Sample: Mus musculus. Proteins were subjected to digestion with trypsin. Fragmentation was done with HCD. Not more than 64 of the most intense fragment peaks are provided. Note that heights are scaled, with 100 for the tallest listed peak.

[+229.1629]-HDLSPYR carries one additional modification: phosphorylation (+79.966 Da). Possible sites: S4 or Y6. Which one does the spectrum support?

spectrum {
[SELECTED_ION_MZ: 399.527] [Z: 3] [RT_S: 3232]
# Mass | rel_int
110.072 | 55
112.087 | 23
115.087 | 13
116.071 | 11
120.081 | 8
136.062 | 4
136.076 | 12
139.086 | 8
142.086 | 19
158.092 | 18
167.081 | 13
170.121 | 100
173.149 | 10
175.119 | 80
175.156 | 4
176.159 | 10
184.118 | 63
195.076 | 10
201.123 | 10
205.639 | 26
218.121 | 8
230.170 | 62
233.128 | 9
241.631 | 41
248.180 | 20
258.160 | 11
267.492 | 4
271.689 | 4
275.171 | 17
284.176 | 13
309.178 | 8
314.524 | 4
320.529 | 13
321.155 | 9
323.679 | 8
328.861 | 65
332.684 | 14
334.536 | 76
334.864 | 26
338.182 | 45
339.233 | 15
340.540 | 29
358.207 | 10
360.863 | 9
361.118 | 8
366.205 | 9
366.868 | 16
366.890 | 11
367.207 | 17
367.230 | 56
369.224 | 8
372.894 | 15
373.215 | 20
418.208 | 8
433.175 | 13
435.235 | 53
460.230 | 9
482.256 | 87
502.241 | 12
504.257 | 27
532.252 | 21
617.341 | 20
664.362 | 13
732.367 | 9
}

Site assignment: S4 ([+229.1629]-HDLS[+79.9663]PYR). Supporting ion data: y3^2 at 218.121, y2 at 338.182 and y3 at 435.235. Fit: S4, not Y6.

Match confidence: 0.99
Assigned peaks:
  482.26 b2
  175.12 y1
  184.12 b1^2
  230.17 tag ion
  367.23 b1
  110.07 imm(H)
  435.24 y3
  338.18 y2
  241.63 b2^2
  504.26 y4-H3PO4
  112.09 imm(R-NH3)
  617.34 y5-H3PO4
  158.09 y1-NH3
  366.87 prec-H3PO4^3
  339.23 a1
  332.68 b4-H3PO4^2
  664.36 b4-H3PO4
  136.08 imm(Y)
  732.37 y6-H3PO4
  321.16 y2-NH3
  218.12 y3^2
  418.21 y3-NH3
  309.18 y5-H3PO4^2